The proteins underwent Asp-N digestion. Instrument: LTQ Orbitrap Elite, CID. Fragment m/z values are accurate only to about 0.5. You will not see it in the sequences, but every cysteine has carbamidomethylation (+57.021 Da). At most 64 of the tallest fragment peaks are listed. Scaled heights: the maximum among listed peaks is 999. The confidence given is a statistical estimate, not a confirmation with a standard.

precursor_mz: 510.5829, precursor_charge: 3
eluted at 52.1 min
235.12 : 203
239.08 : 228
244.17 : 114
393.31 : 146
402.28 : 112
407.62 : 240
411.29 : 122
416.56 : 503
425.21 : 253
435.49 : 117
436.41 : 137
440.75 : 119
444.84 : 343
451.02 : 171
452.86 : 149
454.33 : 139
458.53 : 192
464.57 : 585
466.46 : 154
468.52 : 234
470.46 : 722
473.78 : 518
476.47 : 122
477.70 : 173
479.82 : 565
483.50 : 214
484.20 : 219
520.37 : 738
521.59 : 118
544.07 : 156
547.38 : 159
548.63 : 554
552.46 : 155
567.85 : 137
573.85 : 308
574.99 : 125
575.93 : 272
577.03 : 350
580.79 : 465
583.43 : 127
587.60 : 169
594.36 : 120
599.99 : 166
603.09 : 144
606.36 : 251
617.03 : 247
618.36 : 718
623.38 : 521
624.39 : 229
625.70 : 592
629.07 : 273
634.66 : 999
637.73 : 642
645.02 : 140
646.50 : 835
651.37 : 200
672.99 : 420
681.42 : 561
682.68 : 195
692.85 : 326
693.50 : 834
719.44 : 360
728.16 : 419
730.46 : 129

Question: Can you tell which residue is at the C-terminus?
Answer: That is glycine (G).

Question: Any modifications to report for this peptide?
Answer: No.

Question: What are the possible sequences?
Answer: DFTRGNGTGGKSIYG
Conf.: confident, 99%
Alternatives: none found

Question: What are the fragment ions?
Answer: 235.12 -> a2+; 239.08 -> y2+; 425.21 -> b8++; 520.37 -> b4+; 634.66 -> y13++; 646.50 -> b13++; 681.42 -> y7+; 728.16 -> b14++

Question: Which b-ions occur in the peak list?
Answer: b4, b8, b13 and b14.

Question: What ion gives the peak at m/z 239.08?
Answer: m/z 239.08 is identified as y2+, representing the last 2 residues (YG), charge 1+.